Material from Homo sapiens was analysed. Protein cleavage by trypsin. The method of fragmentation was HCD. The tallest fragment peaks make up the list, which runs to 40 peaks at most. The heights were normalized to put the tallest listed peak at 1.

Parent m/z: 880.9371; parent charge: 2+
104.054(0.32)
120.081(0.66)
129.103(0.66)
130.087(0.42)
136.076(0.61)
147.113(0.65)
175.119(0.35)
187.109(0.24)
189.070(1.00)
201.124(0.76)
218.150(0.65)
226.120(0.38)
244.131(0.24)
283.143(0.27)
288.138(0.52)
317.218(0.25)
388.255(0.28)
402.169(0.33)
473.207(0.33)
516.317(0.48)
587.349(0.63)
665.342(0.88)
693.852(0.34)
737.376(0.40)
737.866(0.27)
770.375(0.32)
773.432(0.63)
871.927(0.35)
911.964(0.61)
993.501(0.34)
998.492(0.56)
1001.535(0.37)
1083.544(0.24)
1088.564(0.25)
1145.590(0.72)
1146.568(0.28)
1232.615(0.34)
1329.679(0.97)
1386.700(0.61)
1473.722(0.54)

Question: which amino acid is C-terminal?
K, that is, lysine.

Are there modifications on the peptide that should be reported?
Nope.

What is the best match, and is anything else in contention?
- MGVSGPSGSDLWAGAAVAK (firm, 99%)

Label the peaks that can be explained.
147.113 (y1), 218.150 (y2), 317.218 (y3), 388.255 (y4), 516.317 (y6), 587.349 (y7), 773.432 (y8), 1001.535 (y10), 1088.564 (y11), 1145.590 (y12), 1232.615 (y13), 1329.679 (y14), 665.342 (y14++), 1386.700 (y15), 693.852 (y15++), 1473.722 (y16), 737.376 (y16++), 189.070 (b2), 288.138 (b3), 129.103 (y1-H2O), 130.087 (y1-NH3), 201.124 (y2-NH3), 871.927 (p-H2O++), 187.109 (int. VS), 226.120 (int. GVS-H2O), 244.131 (int. GVS), 104.054 (immonium M)

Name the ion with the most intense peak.
The m/z 189.070 peak is b2, meaning the first 2 residues (MG), charge 1+.

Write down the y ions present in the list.
y1, y2, y3, y4, y6, y7, y8, y10, y11, y12, y13, y14, y15 and y16.

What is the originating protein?
PAS domain-containing serine/threonine-protein kinase (PASK, Q96RG2), residues 576 to 594.

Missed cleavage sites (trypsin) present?
Zero missed sites.